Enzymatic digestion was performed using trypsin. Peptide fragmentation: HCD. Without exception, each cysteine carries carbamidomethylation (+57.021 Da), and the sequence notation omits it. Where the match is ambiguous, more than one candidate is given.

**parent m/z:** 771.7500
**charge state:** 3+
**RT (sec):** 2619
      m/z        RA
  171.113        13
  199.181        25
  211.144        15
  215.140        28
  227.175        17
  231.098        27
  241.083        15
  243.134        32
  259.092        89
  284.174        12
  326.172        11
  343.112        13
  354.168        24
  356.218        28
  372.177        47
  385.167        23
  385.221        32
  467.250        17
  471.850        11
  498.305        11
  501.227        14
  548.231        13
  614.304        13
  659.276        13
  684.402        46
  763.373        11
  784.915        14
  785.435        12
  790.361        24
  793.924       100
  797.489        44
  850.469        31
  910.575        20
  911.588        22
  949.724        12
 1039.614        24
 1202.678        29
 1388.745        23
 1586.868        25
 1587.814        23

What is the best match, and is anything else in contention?
EELIELPTGEYELISVITHK
Confidence: 99%

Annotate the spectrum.
int. LI-CO (199.181), int. LP (211.144), int. IT (215.140), int. LI (227.175), a2+ (231.098), b2-H2O+ (241.083), int. EL (243.134), b2+ (259.092), y2+ (284.174), b3-H2O+ (354.168), int. ELI (356.218), b3+ (372.177), y3+ (385.221), b4-H2O+ (467.250), y4+ (498.305), b5+ (614.304), y6+ (684.402), y14-H2O++ (784.915), y14++ (793.924), y7+ (797.489), y15++ (850.469), y8+ (910.575), y9+ (1039.614), y10+ (1202.678), y12+ (1388.745)

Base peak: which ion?
The peak at m/z 793.924 belongs to y14++, i.e. the last 14 residues (PTGEYELISVITHK), charge 2+.